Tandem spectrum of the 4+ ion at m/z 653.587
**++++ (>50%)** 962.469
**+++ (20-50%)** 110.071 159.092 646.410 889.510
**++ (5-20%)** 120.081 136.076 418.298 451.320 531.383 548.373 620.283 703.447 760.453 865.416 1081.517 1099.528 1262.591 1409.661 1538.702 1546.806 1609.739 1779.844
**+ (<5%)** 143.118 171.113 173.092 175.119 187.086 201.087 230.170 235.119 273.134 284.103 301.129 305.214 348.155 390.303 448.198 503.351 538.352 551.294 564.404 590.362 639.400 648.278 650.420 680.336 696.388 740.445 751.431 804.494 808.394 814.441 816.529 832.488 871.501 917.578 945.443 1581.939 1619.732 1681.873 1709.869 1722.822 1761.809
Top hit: [TMTpro]-LIDWGLAEFYHPGQEYNVR
Certainty: secure
Calculated monoisotopic mass: 2610.3192 Da; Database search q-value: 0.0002; Measured neutral mass: 2610.319 Da; Order not fixed by the main ion series: Y16-V18
Peaks accounted for: 962.469: y8, 646.410: b3, 889.510: b5, 159.092: imm(W), 110.071: imm(H), 1099.528: y9, 418.298: b1, 1609.739: y13, 120.081: imm(F), 865.416: y7, 531.383: b2, 136.076: imm(Y), 1081.517: y9-H2O, 1262.591: y10, 1409.661: y11, 1779.844: y15, 1538.702: y12, 305.214: tag ion, 201.087: internal AE, 945.443: y8-NH3, 832.488: b4, 175.119: y1, 143.118: internal GL-CO, 390.303: a1, 348.155: internal AEF, 301.129: internal YH, 551.294: y4, 448.198: internal FYH, 1722.822: y14, 273.134: internal YH-CO, 680.336: y5, 871.501: b5-H2O, 804.494: a4, 173.092: internal AE-CO, 235.119: internal HP, 171.113: internal GL, 808.394: y6

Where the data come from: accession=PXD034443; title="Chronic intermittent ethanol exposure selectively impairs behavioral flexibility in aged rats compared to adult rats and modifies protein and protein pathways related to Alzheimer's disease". Organism: Rattus norvegicus. Conditions of this sample: material: hippocampus; time: young adult (8 weeks old at start); tmt mix: ethanol gavage and water gavage rats; fraction: 9. Proteolysis: trypsin. Spectra were acquired on Q Exactive HF.